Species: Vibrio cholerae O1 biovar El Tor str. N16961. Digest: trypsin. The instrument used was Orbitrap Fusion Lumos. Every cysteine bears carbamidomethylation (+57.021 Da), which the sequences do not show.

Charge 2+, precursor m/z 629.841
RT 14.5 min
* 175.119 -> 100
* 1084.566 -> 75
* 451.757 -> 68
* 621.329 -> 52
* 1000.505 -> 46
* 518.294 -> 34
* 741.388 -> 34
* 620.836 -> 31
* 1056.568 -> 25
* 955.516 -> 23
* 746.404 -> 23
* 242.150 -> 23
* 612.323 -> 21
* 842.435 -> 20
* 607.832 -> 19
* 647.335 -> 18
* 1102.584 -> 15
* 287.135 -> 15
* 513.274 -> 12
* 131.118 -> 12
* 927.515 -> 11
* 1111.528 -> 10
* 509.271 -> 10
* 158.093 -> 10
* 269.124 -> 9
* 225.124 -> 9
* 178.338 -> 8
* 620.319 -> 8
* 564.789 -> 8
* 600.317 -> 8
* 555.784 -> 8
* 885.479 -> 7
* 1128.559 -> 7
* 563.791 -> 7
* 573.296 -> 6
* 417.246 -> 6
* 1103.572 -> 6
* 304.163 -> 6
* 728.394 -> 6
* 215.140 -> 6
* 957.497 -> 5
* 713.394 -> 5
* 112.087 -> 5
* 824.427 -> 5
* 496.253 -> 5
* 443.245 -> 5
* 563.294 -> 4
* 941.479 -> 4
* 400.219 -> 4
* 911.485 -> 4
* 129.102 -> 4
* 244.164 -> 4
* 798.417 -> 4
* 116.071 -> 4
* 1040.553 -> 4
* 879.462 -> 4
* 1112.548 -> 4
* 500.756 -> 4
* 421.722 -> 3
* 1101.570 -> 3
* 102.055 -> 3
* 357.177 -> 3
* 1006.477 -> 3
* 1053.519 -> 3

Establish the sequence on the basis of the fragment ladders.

Neutral mass 1257.667 Da (precursor m/z 629.841, 2+).

The y-ion series, read from the C-terminus, with a start of 19.018 (water plus a proton):
y1 175.119: +156.101 = R
y2 304.163: +129.044 = E
y3 417.246: +113.083 = L/I
y4 518.294: +101.048 = T
y5 647.335: +129.041 = E
y6 746.404: +99.069 = V
Step from the final y ion to the whole peptide (MH+): 512.27 = a gap, left open

b fragments, read from the N-terminus, starting with one proton (1.007):
b2 242.150: +241.143 = a gap (could be L/I + Q, in either order)
b3 357.177: +115.027 = D
b4 513.274: +156.097 = R
b6 741.388: +228.114 = a gap (could be D + L/I, or E + V, in either order)
b7 842.435: +101.047 = T
b8 955.516: +113.081 = L/I
b9 1084.566: +129.050 = E
Last b ion to whole peptide (MH+, less water): 156.10 = R

That gives [241.143 Da]DRVETLER; these steps do not settle the rest. Read L as L or I.

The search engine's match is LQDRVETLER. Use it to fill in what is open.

241.143 Da is LQ, whose residues add up to 241.143.
The whole peptide comes to 1257.668 Da, against 1257.667 measured.

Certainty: 0.99
Peaks accounted for:
m/z 175.119: y(1)
m/z 304.163: y(2)
m/z 417.246: y(3)
m/z 518.294: y(4)
m/z 647.335: y(5)
m/z 746.404: y(6)
m/z 451.757: y(7)++
m/z 509.271: y(8)++
m/z 573.296: y(9)++
m/z 242.150: b(2)
m/z 357.177: b(3)
m/z 513.274: b(4)
m/z 741.388: b(6)
m/z 842.435: b(7)
m/z 421.722: b(7)++
m/z 955.516: b(8)
m/z 1084.566: b(9)
m/z 158.093: y(1)-NH3
m/z 287.135: y(2)-NH3
m/z 400.219: y(3)-NH3
m/z 728.394: y(6)-H2O
m/z 885.479: y(7)-NH3
m/z 443.245: y(7)-NH3++
m/z 1000.505: y(8)-NH3
m/z 500.756: y(8)-NH3++
m/z 1128.559: y(9)-NH3
m/z 564.789: y(9)-NH3++
m/z 225.124: b(2)-NH3
m/z 496.253: b(4)-NH3
m/z 824.427: b(7)-H2O
m/z 713.394: a(6)
m/z 1056.568: a(9)
m/z 620.836: prec-H2O++
m/z 621.329: prec-NH3++
m/z 215.140: int(TL)
m/z 102.055: immonium E
m/z 112.087: immonium R-NH3